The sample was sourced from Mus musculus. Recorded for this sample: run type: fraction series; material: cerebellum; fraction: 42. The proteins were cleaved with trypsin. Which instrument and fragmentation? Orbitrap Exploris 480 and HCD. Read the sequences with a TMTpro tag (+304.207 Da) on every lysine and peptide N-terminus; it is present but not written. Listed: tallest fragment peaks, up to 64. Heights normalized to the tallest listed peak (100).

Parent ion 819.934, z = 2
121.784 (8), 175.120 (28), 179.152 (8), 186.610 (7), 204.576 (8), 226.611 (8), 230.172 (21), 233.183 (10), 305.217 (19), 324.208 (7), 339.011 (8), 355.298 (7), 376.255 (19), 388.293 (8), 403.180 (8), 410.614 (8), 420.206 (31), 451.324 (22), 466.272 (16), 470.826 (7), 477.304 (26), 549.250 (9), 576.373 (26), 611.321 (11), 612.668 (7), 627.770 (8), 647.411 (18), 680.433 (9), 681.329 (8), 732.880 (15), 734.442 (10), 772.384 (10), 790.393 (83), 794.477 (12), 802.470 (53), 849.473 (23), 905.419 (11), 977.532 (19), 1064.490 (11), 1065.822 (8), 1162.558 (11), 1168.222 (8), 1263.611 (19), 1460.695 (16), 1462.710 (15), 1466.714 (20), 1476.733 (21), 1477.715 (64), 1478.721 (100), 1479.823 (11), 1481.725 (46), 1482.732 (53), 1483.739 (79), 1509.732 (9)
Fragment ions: {"y1": 175.120, "y3": 420.206, "y4": 549.250, "y6": 790.393, "y7": 905.419, "y10": 1162.558, "y11": 1263.611, "b1": 376.255, "b2": 477.304, "b3": 576.373, "b4": 647.411, "b5": 734.442, "b6": 849.473, "b7": 977.532, "y3-NH3": 403.180, "y6-H2O": 772.384, "tag ion": 305.217}
Best hit: ATVASDQIEMNR (confident)
Elemental formula: C61[13C]7H116N18[15N]2O24S; Calculated monoisotopic mass: 1637.8368 Da; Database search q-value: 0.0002; Source protein: Cytospin-A (Specc1l, Q2KN98); Location: 568-579; Protein's organism: Mus musculus